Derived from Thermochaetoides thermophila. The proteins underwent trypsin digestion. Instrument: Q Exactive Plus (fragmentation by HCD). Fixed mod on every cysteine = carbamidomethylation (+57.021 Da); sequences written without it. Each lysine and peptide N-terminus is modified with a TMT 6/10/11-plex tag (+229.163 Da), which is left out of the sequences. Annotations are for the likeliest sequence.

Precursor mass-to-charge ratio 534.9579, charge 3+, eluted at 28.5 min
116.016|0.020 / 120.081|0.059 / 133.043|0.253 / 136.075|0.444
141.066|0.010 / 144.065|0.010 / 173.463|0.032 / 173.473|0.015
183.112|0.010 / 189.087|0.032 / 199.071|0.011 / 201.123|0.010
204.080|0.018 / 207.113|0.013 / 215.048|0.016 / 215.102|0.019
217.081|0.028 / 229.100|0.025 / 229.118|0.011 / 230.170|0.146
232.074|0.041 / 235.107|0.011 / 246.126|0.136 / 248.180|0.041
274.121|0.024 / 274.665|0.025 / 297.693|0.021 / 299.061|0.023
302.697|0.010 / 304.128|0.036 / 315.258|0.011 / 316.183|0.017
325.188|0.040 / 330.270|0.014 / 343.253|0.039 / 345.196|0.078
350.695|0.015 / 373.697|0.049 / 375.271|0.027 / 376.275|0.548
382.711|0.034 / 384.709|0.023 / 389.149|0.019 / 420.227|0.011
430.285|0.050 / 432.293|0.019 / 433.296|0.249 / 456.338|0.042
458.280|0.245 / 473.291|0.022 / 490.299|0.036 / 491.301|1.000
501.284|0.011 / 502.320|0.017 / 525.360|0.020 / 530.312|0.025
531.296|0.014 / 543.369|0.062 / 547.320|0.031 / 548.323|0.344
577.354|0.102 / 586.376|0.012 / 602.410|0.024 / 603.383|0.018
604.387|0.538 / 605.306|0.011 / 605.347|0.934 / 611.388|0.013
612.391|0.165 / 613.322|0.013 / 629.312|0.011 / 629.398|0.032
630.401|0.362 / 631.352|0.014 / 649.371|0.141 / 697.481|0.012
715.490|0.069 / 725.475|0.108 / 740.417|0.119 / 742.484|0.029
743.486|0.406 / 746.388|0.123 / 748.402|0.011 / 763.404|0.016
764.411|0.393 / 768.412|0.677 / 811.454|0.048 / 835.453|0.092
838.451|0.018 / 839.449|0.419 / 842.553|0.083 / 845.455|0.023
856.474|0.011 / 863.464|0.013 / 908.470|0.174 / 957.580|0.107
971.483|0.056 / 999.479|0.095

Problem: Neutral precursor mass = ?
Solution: The m/z less the proton mass (1.00728), all multiplied by 3, is 1601.852 Da.

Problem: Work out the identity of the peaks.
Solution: 491.301 y2, 605.347 b3, 768.412 b4, 376.275 y1, 604.387 y3, 136.075 Y immonium, 839.449 b5, 764.411 y4, 133.043 C(cam) immonium, 458.280 b2, 230.170 intact tag, 246.126 internal CL-CO, 740.417 a4, 577.354 a3, 999.479 b6, 835.453 y5, 345.196 b1, 120.081 F immonium, 971.483 a6, 430.285 a2, 811.454 a5, 232.074 internal AC, 382.711 y4²⁺, 274.121 internal CL, 473.291 y2-H2O, 389.149 internal CLD, 204.080 internal AC-CO, 207.113 internal YA-CO, 586.376 y3-H2O, 229.118 internal LD, 420.227 y8³⁺, 235.107 internal YA, 302.697 y3²⁺, 201.123 internal LD-CO

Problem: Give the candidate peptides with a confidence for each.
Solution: DLFYACLDK
Certainty: high, 99%